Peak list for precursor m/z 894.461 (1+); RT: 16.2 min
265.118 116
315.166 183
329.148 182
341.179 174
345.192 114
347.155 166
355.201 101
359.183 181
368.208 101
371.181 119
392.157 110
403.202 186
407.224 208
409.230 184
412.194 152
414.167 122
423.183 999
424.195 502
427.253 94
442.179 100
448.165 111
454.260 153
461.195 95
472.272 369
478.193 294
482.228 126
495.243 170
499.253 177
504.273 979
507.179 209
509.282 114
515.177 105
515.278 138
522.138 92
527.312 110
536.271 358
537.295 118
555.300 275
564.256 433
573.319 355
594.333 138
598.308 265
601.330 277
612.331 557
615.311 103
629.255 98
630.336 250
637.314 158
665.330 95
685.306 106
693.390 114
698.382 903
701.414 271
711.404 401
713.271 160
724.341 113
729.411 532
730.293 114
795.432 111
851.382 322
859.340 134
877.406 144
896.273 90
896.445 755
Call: VASTITGVM(ox)
Estimated confidence: 95%
Alternative assignments: none found
PTMs: oxidation on M9 | Bonds covered: 7 of 8 | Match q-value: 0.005 | Source protein: Perilipin-2 (PLIN2, Q99541) | Residues: 130-138 | Protein's organism: Homo sapiens | Observed mass: 893.454 Da | Stretches of unproven order: V1-A2
Assignments: 265.118 is y2, 423.183 is y4, 536.271 is y5, 637.314 is y6, 724.341 is y7, 359.183 is b4, 472.272 is b5, 573.319 is b6, 630.336 is b7, 729.411 is b8, 341.179 is b4-18, 454.260 is b5-18, 555.300 is b6-18, 612.331 is b7-18, 711.404 is b8-18, 701.414 is a8, 877.406 is precursor-17

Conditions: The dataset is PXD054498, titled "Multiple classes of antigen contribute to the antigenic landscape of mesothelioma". Species: Homo sapiens. Sample conditions: material: pleural effusion cells; clinical group: epithelioid malignant pleural mesothelioma; extract: HLA class I peptides (W6/32 immunoprecipitation). No protease was used to prepare these peptides. The mass spectrometer used for acquisition was Bruker Daltonics timsTOF series.